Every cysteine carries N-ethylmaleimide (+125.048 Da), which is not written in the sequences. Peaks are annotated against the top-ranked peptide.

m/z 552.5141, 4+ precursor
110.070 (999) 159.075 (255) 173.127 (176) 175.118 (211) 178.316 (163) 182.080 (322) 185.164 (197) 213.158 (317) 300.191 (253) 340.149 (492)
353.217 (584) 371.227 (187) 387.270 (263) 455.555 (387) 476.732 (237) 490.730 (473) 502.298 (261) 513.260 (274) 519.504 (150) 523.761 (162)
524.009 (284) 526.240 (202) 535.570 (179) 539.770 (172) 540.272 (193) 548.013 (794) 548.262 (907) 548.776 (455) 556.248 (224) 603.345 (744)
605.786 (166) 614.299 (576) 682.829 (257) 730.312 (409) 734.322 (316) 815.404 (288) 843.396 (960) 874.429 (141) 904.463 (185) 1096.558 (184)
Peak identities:
175.118 → y1
387.270 → y3
502.298 → y4
603.345 → y5
513.260 → y10^2
1096.558 → y11
548.776 → y11^2
614.299 → y12^2
682.829 → y13^2
455.555 → y13^3
523.761 → y20^4
730.312 → b7
843.396 → b8
490.730 → b9^2
556.248 → b10^2
734.322 → b15^2
535.570 → b16^3
539.770 → y11-H2O^2
605.786 → y12-NH3^2
815.404 → a8
548.013 → parent-H2O^4
548.262 → parent-NH3^4
185.164 → internal IV-CO
213.158 → internal IV
110.070 → Imm-H
524.009 → y20^4+i
540.272 → y11-H2O^2+i
Proposed peptides:
* DDRGNTALHMAGGNGHTDIVR (99%)
Error: -1.1 ppm
Matched intensity: 76%
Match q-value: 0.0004

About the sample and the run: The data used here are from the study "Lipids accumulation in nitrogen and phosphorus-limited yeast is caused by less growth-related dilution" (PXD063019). The study covers Yarrowia lipolytica and Rhodotorula toruloides. Sample conditions: strain: IFO0880; material: cells; method: label-free data-dependent acquisition, Orbitrap Fusion Lumos. Digest: trypsin. Dissociation method: HCD.